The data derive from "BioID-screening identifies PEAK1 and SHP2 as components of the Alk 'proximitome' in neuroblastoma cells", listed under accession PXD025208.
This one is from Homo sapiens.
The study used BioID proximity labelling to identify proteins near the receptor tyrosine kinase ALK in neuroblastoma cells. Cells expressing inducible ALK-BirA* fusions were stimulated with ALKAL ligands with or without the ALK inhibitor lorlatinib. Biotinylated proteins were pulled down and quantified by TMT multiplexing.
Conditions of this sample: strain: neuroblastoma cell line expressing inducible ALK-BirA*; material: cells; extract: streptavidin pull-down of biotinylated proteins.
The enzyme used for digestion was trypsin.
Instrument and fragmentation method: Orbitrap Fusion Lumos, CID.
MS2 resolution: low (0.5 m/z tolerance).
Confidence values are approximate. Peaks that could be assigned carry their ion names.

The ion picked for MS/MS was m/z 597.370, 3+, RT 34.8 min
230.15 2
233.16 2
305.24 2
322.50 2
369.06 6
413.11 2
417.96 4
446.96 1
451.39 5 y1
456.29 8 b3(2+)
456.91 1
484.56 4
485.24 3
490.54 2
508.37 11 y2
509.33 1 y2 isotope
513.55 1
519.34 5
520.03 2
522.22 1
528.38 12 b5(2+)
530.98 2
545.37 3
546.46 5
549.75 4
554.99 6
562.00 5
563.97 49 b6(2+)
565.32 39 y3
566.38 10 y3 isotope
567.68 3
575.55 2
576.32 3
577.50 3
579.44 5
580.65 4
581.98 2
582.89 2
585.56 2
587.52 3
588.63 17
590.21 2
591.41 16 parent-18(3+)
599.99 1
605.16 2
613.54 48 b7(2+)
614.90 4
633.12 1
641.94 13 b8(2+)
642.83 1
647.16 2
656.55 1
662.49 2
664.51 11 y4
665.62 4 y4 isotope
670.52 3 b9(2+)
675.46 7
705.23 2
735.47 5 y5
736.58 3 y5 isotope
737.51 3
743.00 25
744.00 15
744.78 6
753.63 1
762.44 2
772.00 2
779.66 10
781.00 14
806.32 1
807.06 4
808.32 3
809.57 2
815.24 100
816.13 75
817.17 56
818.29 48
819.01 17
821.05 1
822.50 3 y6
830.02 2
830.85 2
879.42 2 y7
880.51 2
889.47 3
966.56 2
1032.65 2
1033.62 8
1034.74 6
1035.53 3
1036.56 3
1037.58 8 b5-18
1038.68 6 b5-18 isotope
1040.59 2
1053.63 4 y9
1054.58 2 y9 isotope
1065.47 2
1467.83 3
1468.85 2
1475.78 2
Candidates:
  (+304.21)-K(+304.21)SSGSAVGGK(+304.21)	0.99
Elemental formula: C59[13C]21H139N15[15N]6O23 | Backbone bonds with an ion: 8 of 9